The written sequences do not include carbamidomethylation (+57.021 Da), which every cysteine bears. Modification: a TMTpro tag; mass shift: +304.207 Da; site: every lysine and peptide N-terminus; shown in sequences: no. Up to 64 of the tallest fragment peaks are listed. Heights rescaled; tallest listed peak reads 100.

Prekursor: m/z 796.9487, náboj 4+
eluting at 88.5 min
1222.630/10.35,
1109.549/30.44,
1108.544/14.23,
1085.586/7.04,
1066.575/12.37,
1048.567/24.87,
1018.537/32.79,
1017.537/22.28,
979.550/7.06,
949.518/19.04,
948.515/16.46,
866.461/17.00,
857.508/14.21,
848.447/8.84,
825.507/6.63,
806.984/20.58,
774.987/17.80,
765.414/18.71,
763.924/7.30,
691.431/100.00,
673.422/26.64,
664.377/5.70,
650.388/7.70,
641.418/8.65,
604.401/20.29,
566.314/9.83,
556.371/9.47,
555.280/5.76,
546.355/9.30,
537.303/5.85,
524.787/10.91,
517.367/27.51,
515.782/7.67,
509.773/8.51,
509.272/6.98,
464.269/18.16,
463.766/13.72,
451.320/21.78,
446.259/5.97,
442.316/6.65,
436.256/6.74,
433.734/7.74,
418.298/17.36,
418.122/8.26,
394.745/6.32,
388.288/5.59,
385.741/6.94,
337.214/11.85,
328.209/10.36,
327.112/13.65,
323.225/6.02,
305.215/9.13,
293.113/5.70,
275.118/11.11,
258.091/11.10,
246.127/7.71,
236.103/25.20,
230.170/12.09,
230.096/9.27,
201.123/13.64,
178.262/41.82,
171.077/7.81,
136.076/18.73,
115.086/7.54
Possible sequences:
1) MTLDTLSIYETPSM[Oxidation]GLLDKK (99%)
Mods: oxidation on M14 | Formula: C123[13C]21H241N25[15N]6O43S2 | Theoretical neutral mass: 3183.7593 Da | Explained intensity: 28% | Bond coverage: 13 of 19 | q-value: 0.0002 | Source protein: Eukaryotic translation initiation factor 3 subunit B (Eif3b, Q8JZQ9) | Taxon: Mus musculus | Stretches of unproven order: I8-E10, P12-M14, G15-L16, L17-D18
Annotated peaks: 136.076 is imm. Y, 305.215 is whole tag, 436.256 is b1, 442.316 is y2²⁺, 451.320 is y1, 537.303 is b2, 556.371 is y4²⁺, 604.401 is y5-NH3²⁺, 641.418 is y6²⁺, 650.388 is b3, 765.414 is b4, 774.987 is y9-CH4SO²⁺, 806.984 is y9²⁺, 825.507 is y10-CH4SO²⁺, 848.447 is b5-H2O, 857.508 is y10²⁺, 866.461 is b5, 979.550 is b6, 1048.567 is b7-H2O, 1066.575 is b7

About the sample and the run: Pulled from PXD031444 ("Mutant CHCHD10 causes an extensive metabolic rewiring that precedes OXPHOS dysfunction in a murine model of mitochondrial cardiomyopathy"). Species of origin: Mus musculus. Recorded for this sample: material: heart. Proteins were cut into peptides with trypsin. The instrument in this experiment was Orbitrap Fusion Lumos; ions were fragmented by HCD.